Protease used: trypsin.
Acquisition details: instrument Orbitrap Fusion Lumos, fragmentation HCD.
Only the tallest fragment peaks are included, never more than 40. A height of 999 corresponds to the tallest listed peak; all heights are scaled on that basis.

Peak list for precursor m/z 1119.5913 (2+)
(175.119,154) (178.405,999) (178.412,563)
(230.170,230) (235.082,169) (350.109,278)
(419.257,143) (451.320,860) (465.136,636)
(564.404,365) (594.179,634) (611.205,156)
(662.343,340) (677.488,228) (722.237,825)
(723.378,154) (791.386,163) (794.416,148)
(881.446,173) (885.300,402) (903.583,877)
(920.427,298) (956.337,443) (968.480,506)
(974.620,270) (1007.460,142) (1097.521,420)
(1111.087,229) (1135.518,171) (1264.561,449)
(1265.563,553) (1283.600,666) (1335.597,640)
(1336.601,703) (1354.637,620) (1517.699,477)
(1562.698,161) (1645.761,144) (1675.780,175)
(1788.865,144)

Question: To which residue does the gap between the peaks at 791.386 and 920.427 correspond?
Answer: The gap comes to 129.041. The residue that fits is glutamate (E), residue mass 129.043.

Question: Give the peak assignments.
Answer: 451.320 y1, 564.404 y2, 677.488 y3, 903.583 y5, 974.620 y6, 419.257 b1, 662.343 b3, 791.386 b4, 920.427 b5, 1007.460 b6, 1135.518 b7, 1264.561 b8, 1335.597 b9, 1111.087 prec-NH3(2+), 1265.563 b8 13C, 1336.601 b9 13C

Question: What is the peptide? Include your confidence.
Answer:
- (+304.21)-NQDEESQEAPELLK(+304.21), probability 0.99

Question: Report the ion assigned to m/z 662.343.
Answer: At m/z 662.343: b3, corresponding to the first 3 residues (NQD), charge 1+.

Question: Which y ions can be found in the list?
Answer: y1, y2, y3, y5 and y6.

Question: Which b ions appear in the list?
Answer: b1, b3, b4, b5, b6, b7, b8 and b9.

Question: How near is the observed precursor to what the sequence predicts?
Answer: The m/z calculates to 1119.5909, so the error is +0.4 ppm.